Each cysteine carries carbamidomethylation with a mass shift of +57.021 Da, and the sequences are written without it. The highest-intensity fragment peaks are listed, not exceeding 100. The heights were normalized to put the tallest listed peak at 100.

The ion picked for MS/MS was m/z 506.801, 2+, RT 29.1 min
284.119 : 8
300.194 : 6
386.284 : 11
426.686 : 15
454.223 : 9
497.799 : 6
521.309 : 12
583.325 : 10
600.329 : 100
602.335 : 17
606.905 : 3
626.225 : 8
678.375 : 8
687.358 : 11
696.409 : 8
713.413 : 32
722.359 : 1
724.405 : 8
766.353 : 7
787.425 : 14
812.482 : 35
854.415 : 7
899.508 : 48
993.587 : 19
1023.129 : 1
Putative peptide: LSVLPEGLGK, highly likely, 90%
Monoisotopic mass: 1011.5964 Da | Matched intensity: 61% | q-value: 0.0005 | Species: Periconia digitata
What each peak is:
600.329 y6+
713.413 y7+
812.482 y8+
899.508 y9+
678.375 b7-H2O+
497.799 precursor-H2O++
284.119 internal PEG
454.223 internal PEGLG

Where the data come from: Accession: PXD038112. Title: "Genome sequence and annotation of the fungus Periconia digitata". Organism(s): Periconia digitata. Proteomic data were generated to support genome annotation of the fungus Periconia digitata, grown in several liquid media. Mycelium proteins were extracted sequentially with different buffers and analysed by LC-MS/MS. Recorded for this sample: strain: Y3 (CNCM I-4278); material: mycelium. The protease here was trypsin. The measurements were made on timsTOF Pro.